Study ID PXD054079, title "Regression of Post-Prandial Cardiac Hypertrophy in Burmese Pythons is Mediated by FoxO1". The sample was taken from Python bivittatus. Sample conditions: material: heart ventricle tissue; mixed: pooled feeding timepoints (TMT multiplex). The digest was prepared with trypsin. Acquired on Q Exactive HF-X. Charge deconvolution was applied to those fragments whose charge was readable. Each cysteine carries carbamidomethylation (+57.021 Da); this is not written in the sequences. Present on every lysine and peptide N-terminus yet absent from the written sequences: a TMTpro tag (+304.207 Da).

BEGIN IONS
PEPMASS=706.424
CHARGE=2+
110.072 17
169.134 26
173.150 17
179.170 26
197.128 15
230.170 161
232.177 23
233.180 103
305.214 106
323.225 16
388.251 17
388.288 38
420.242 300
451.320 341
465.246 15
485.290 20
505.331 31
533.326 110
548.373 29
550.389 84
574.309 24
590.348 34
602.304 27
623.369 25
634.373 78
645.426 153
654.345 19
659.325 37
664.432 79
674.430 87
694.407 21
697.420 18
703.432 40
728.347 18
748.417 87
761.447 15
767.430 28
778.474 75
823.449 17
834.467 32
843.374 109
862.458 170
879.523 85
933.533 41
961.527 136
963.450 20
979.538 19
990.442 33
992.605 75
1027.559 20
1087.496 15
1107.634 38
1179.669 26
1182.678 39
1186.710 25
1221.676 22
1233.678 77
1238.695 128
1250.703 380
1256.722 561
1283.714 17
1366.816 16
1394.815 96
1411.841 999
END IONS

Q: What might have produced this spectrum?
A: DITNNVK (99%)

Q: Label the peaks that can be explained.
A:
| m/z | ion |
|---|---|
| 305.214 | intact tag |
| 420.242 | b1 |
| 451.320 | y1 |
| 505.331 | a2 |
| 533.326 | b2 |
| 550.389 | y2 |
| 634.373 | b3 |
| 664.432 | y3 |
| 697.420 | parent-H2O^2+ |
| 748.417 | b4 |
| 761.447 | y4-NH3 |
| 778.474 | y4 |
| 834.467 | a5 |
| 862.458 | b5 |
| 879.523 | y5 |
| 933.533 | a6 |
| 961.527 | b6 |
| 992.605 | y6 |
| 1411.841 | parent |

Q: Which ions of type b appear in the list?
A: b1, b2, b3, b4, b5 and b6.

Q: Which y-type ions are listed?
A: y1, y2, y3, y4, y5 and y6.

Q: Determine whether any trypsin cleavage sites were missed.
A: There are none.

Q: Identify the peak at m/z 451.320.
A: m/z 451.320 is y1: the last residue (K), charge 1+.